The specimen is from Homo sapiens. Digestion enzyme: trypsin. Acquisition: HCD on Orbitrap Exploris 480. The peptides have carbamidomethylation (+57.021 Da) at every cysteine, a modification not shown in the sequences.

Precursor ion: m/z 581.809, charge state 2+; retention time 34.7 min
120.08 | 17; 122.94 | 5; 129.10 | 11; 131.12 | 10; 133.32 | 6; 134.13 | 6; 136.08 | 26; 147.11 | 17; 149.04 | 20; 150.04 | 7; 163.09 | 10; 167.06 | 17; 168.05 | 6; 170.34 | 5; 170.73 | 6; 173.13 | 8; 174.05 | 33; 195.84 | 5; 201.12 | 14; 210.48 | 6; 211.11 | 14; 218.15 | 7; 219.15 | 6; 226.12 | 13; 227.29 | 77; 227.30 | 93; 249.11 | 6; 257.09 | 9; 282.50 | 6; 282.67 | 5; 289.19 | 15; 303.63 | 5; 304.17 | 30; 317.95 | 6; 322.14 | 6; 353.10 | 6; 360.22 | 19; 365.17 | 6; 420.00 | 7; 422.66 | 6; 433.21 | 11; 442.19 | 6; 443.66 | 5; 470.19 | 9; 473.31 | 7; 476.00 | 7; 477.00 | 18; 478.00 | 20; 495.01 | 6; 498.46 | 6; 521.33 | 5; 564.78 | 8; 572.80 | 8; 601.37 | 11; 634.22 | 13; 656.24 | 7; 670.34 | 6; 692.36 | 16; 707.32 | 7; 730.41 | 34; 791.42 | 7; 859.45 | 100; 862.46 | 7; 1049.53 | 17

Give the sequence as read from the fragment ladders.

With a charge of 2+, the precursor at m/z 581.809 amounts to 1161.603 Da as a neutral molecule.

y series, read from the C-terminus, starting from water plus a proton (19.018):
y1 147.11: +128.09 = K
y2 218.15: +71.04 = A
y3 289.19: +71.04 = A
y4 360.22: +71.03 = A
y5 473.31: +113.09 = L/I
y6 601.37: +128.06 = Q
y7 730.41: +129.04 = E
y8 859.45: +129.04 = E
y9 1049.53: +190.08 = W(+3.99)
Between the last y ion and the whole peptide (MH+): 113.08 = L/I

From the N-terminus, the b series, with one proton (1.007) as its origin:
b2 304.17: +303.16 = maybe F + R; order not shown
b3 433.21: +129.04 = E

Peptide match LW[Trp->Kynurenin]EEQLAAAK; calc. mass 1161.603 Da. The ladders do not distinguish L from I.

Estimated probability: 90%
Identified fragments:
- y1, 147.11
- y2, 218.15
- y3, 289.19
- y4, 360.22
- y5, 473.31
- y6, 601.37
- y7, 730.41
- y8, 859.45
- y9, 1049.53
- b2, 304.17
- b3, 433.21
- y1-H2O, 129.10
- y2-NH3, 201.12
- p-H2O++, 572.80